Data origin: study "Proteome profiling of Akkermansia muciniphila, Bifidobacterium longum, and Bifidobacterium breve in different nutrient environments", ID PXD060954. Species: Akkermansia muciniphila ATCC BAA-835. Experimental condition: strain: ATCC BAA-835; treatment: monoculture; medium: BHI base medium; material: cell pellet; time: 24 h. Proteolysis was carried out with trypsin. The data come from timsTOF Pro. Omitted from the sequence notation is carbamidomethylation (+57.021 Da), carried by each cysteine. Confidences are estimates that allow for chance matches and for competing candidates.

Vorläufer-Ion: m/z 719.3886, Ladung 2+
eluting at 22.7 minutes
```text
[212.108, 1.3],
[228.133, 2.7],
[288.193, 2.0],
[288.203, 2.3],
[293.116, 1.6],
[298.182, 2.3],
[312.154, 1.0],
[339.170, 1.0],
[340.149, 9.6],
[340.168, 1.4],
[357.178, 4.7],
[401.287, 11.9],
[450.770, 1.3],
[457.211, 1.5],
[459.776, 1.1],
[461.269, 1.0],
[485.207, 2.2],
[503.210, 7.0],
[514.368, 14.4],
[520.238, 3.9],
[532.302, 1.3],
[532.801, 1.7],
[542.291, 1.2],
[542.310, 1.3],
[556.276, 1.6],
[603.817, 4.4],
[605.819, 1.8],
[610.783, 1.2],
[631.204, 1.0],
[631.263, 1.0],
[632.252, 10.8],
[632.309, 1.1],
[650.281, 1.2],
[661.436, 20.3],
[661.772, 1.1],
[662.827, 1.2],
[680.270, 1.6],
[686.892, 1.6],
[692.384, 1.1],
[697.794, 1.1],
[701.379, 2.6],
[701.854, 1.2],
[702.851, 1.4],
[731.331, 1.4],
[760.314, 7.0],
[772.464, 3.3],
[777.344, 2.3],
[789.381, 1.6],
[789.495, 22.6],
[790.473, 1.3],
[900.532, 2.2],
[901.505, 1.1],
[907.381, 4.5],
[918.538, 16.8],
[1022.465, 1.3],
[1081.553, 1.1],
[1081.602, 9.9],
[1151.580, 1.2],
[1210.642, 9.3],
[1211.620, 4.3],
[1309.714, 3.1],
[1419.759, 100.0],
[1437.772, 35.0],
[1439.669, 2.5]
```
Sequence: QVEYEQFLLLR
Posterior probability: 99%
Elemental formula: C67H104N16O19
Error: -2.6 ppm
Bond coverage: 9 of 10
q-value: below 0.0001
From protein: DNA mismatch repair protein MutS (mutS, B2UMX9)
Protein's organism: Akkermansia muciniphila
Order not shown by the fragments: L10-R11
Explained peaks: 228.133 = b2; 288.203 = y2; 339.170 = b3-18; 340.149 = b3-17; 357.178 = b3; 401.287 = y3; 450.770 = y7-18^2; 459.776 = y7^2; 503.210 = b4-17; 514.368 = y4; 520.238 = b4; 532.302 = y8-18^2; 532.801 = y8-18^2 iso1; 605.819 = y9^2; 631.263 = b5-18; 632.252 = b5-17; 661.436 = y5; 760.314 = b6-17; 772.464 = y6-17; 777.344 = b6; 789.495 = y6; 900.532 = y7-18; 901.505 = y7-17; 907.381 = b7-17; 918.538 = y7; 1081.602 = y8; 1210.642 = y9; 1309.714 = y10; 1437.772 = precursor